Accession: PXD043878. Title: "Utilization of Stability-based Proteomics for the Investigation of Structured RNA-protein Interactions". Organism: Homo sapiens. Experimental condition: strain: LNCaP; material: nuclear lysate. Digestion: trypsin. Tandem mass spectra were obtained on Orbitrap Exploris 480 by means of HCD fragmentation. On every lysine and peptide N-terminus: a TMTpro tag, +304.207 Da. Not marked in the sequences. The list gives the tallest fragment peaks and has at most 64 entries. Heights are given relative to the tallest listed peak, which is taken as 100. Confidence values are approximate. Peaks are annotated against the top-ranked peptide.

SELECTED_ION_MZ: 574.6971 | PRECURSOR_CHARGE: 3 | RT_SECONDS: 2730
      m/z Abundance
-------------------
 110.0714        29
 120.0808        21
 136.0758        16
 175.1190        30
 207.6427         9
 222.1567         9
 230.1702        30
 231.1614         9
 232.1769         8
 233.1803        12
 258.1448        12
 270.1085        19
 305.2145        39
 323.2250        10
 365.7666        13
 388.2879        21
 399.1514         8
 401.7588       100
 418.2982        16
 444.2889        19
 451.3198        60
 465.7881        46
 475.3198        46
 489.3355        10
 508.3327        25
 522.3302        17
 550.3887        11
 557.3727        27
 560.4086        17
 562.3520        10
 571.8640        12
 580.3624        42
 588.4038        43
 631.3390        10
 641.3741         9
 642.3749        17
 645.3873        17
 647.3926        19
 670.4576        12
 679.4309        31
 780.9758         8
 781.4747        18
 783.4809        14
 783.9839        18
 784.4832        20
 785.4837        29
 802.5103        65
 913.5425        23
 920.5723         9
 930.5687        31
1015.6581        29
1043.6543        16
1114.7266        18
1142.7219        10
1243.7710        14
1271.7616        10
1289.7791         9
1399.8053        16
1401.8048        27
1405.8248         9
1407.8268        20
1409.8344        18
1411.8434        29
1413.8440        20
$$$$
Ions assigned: y1+ 451.3198, y2+ 580.3624, y3+ 679.4309, y5+ 920.5723, b1++ 231.1614, b4+ 802.5103, b4++ 401.7588, b5+ 930.5687, b5++ 465.7881, b6+ 1043.6543, b6++ 522.3302, b7+ 1142.7219, b7++ 571.8640, b8+ 1271.7616, y2-H2O+ 562.3520, b2-NH3+ 557.3727, b3-NH3+ 670.4576, b4-NH3+ 785.4837, b5-NH3+ 913.5425, a6+ 1015.6581, a7+ 1114.7266, a8+ 1243.7710, intact tag 305.2145
Rank 1: RLLDQIVEK 99%
Mods: only the fixed ones | Formula: C65[13C]14H138N16[15N]4O21 | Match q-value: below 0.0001 | From protein: Far upstream element-binding protein 1 (FUBP1, Q96AE4) | Protein positions: 162-170 | Protein's organism: Homo sapiens | Precursor neutral mass: 1721.069 Da